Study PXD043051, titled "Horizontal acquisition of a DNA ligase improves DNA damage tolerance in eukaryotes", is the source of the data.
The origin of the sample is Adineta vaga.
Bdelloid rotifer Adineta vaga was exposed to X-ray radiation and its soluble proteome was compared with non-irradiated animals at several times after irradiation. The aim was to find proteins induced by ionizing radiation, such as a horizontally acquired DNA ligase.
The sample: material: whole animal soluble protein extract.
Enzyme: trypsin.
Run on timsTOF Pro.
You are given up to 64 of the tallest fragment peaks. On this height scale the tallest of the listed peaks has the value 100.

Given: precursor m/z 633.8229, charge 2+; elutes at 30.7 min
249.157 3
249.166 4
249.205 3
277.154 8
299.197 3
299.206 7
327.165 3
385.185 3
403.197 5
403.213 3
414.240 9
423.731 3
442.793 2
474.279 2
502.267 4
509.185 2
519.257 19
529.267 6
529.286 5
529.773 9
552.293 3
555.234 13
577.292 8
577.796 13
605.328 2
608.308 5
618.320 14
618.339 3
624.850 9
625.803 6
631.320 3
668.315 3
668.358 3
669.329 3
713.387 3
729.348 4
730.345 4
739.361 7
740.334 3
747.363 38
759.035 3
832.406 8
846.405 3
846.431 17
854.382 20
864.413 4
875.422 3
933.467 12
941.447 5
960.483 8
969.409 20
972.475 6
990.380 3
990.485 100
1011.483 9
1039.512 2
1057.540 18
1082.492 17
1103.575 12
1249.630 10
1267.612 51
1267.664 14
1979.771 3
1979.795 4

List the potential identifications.
#1 YLGSVEVQESR: 0.99

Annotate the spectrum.
y9 990.49
y6 747.36
y4 519.26
y7 846.43
y5 618.32
y8 933.47
y10 1103.58
b2 277.15
y9-H2O 972.48
b4-H2O 403.20
y6-NH3 730.35
y6-H2O 729.35
b5-H2O 502.27
y10 2+ 552.29
a2 249.16
b6-H2O 631.32

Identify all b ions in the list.
b2.

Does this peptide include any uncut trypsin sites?
There are none.